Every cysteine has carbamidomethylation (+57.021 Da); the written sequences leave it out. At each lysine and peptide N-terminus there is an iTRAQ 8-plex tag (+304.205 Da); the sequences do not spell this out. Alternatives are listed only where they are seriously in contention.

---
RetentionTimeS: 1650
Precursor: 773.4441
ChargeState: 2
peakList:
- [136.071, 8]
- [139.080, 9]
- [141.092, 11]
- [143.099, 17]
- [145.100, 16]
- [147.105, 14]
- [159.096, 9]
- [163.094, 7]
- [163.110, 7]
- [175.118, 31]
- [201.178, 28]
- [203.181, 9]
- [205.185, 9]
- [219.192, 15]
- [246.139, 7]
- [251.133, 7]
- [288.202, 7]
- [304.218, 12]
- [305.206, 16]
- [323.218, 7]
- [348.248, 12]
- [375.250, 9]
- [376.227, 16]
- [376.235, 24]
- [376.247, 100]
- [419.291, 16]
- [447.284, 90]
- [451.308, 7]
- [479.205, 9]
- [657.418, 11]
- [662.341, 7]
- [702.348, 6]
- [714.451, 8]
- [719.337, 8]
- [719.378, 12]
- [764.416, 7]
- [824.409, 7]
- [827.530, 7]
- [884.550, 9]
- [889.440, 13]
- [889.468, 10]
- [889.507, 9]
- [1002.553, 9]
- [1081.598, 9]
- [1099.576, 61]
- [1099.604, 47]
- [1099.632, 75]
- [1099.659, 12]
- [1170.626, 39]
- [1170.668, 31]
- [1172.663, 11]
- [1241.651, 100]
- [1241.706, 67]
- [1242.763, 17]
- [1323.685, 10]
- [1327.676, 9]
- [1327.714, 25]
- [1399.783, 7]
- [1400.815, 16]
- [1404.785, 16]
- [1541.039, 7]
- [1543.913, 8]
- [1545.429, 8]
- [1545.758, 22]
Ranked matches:
#1 AAPLGLGMGGLER (0.99)
Modified residues: only the fixed ones
Precursor mass error: +5.5 ppm
Bond coverage: 8 of 12
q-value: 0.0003
Precursor neutral mass: 1544.874 Da
Marked peaks: 376.247 b1, 447.284 b2, 1099.604 y11, 1170.626 y12, 175.118 y1, 419.291 a2, 348.248 a1, 657.418 b4, 889.468 y9, 884.550 b7, 1002.553 y10, 1081.598 y11-18, 714.451 b5, 719.337 y7, 827.530 b6, 662.341 y6

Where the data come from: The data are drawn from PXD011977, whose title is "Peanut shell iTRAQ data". Species of origin: Arachis hypogaea. Sample details: run type: fraction series; material: shell; extract: high-pH reversed-phase peptide fraction; itraq channels: mixed treatment conditions. Cleaved with trypsin. Note that the instrument was TripleTOF 5600.